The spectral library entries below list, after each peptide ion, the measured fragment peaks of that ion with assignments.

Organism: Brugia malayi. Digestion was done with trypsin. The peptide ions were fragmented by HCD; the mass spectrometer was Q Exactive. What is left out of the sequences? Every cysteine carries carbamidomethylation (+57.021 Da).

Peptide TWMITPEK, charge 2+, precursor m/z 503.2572
101.071/4.3
104.053/4.4 = immonium M
110.071/4.2
112.087/4.1
114.066/8.7
118.075/3.8
120.081/5.4
128.107/4.8
129.066/31.2
129.102/14.8 = y(1)-H2O
130.065/6.5
130.086/10.7 = y(1)-NH3
132.081/26.8
143.118/11.5
147.112/15.1 = y(1)
155.117/4.3
158.083/5.4
159.091/17.1 = immonium W
162.101/5.2
170.060/7.4
171.112/10.4
173.055/3.8
173.128/41.5
175.119/8.8
177.123/19.2
179.127/8.6
183.112/4.5
185.164/100.0
187.086/22.0
197.107/3.8
199.107/16.5
201.123/13.4
213.159/40.0
217.137/13.4
227.102/14.5
230.077/7.1
231.133/7.3
233.137/9.3
240.134/6.7
258.144/13.4 = y(2)-H2O
260.139/42.8 = a(2)
276.155/6.9 = y(2)
282.180/15.3
288.133/28.1 = b(2)
297.155/8.7
300.191/11.1
315.165/5.7
355.197/3.9 = y(3)-H2O
373.207/40.6 = y(3)
418.265/23.4
420.269/39.9
474.255/10.8 = y(4)
535.296/5.0
587.338/6.8 = y(5)
590.313/17.2
591.316/22.6
592.317/39.5
704.398/9.4
705.401/14.8
718.379/35.7 = y(6)
790.429/14.1
791.431/49.2
792.433/85.1
905.520/6.7
Chance of being right: 99%

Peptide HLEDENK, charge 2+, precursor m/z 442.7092
102.055/3.4 = immonium E
110.067/4.1
110.071/100.0 = immonium H
112.076/1.9
126.214/2.2
127.086/2.4
127.941/1.8
129.102/40.6 = y(1)-H2O
130.086/19.0 = y(1)-NH3
132.431/1.9
138.066/4.4
147.112/15.6 = y(1)
178.133/16.4
209.091/4.0
221.083/3.0
223.154/34.6 = a(2)
226.118/13.5
239.094/4.1
240.783/2.0
243.133/3.4 = LE internal
251.149/30.0 = b(2)
255.144/2.6
261.155/10.3 = y(2)
308.555/2.2
334.623/2.1
337.148/2.7
362.181/9.3 = b(3)-H2O
363.205/13.0
367.935/2.5
372.188/2.2 = y(3)-H2O
425.213/4.0
434.195/3.5 = precursor-NH3^2
474.711/2.4
495.217/12.2 = b(4)
536.251/2.4
624.260/7.6 = b(5)
634.264/13.1 = y(5)
747.346/8.2 = y(6)
Chance of being right: 99%

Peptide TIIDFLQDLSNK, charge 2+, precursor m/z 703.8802
101.071/9.7 = immonium Q
101.615/5.4
120.080/24.2 = immonium F
124.678/5.2
129.102/19.2 = y(1)-H2O
136.075/8.0
137.997/4.7
141.101/10.0
143.117/10.6
169.096/26.8
179.245/4.9
187.143/100.0 = a(2)
188.070/33.6
201.122/6.0 = LS internal
205.096/19.9
210.244/4.7
215.138/42.3 = b(2)
229.117/6.0 = ID internal
240.132/19.7
268.520/4.9
306.253/5.1
337.183/6.4
338.280/6.1
348.185/9.3 = y(3)
357.175/5.1 = LQD internal
384.817/5.9
416.121/5.2
461.268/7.1 = y(4)
576.297/8.2 = y(5)
596.809/11.2 = y(10)^2
615.225/5.3
654.925/4.9
817.432/7.5 = y(7)
964.503/8.1 = y(8)
1079.525/21.0 = y(9)
1192.607/28.2 = y(10)
1213.443/5.9
1300.081/7.5
1328.865/5.9
1399.290/6.9
Chance of being right: 99%

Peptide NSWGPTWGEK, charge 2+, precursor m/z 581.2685
102.055/3.0 = immonium E
110.071/3.9
115.050/15.6
120.081/4.3
127.086/9.2 = GP-CO internal
129.065/12.7
129.102/15.2 = y(1)-H2O
130.065/30.3
130.086/12.0 = y(1)-NH3
132.080/16.3
136.075/5.5
139.050/3.7
147.112/14.9 = y(1)
155.081/7.8 = GP internal
156.076/5.8
157.060/17.9
159.077/3.1
159.091/100.0 = immonium W
170.059/10.6
171.112/4.8 = PT-CO internal
174.087/23.4 = a(2)
181.096/4.5 = PT-H2O internal
183.091/3.1
184.071/3.7 = b(2)-H2O
187.086/7.8
188.070/3.5
199.086/3.5
199.107/4.7 = PT internal
201.123/4.9
202.081/15.1 = b(2)
211.086/7.2
211.107/3.1
223.081/3.3
227.080/6.1
238.117/4.0 = GPT-H2O internal
240.133/3.8
241.092/3.8
244.107/5.8 = WG internal
246.123/8.0 = SW-CO internal
256.128/7.4 = GPT internal
258.143/6.1 = y(2)-H2O
274.117/3.4 = SW internal
276.154/3.3 = y(2)
284.102/4.2
311.113/2.7
333.175/23.0 = y(3)
343.138/4.6
359.179/2.7 = y(6)^2
370.149/7.1 = b(3)-H2O
371.133/3.3 = b(3)-NH3
373.148/3.5 = WGE internal
388.160/11.6 = b(3)
414.212/2.8
424.197/5.0
427.170/3.9 = b(4)-H2O
480.730/4.7 = y(8)^2
519.254/18.1 = y(4)
572.259/3.0 = precursor-H2O^2
572.757/4.7 = precursor-NH3^2
620.301/3.5 = y(5)
717.353/21.2 = y(6)
774.374/58.9 = y(7)
960.452/20.3 = y(8)
1057.472/3.3
Chance of being right: 99%